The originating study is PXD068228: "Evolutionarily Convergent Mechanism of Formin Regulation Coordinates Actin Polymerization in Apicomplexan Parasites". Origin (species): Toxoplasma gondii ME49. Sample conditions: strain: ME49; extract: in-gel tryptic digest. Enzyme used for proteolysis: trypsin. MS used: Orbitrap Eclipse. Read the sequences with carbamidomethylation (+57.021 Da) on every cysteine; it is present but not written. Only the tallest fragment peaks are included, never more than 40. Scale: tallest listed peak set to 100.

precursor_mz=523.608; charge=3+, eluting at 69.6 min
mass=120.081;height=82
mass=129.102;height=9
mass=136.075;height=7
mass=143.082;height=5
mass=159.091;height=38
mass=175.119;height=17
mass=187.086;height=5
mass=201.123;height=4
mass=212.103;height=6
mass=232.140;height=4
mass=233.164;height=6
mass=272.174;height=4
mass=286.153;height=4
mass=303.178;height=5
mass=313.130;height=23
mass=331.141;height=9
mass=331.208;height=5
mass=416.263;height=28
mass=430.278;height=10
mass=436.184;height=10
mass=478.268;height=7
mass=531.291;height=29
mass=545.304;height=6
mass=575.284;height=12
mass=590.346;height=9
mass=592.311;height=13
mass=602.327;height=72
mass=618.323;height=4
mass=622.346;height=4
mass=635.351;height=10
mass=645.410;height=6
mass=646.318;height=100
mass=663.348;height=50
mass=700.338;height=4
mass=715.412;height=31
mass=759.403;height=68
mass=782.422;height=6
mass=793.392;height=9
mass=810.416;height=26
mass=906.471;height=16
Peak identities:
| m/z | ion |
|---|---|
| 175.119 | y1+ |
| 303.178 | y2+ |
| 416.263 | y3+ |
| 531.291 | y4+ |
| 646.318 | y5+ |
| 759.403 | y6+ |
| 906.471 | y7+ |
| 478.268 | b4+ |
| 592.311 | b5+ |
| 663.348 | b6+ |
| 810.416 | b7+ |
| 286.153 | y2-NH3+ |
| 575.284 | b5-NH3+ |
| 793.392 | b7-NH3+ |
| 635.351 | a6+ |
| 782.422 | a7+ |
| 436.184 | internal SYNA |
| 120.081 | imm. F |
| 136.075 | imm. Y |
Likeliest peptide: KVSYNAFLDDLQR - very strong
Matched intensity: 65%
Taxon: Toxoplasma gondii
Observed mass: 1567.802 Da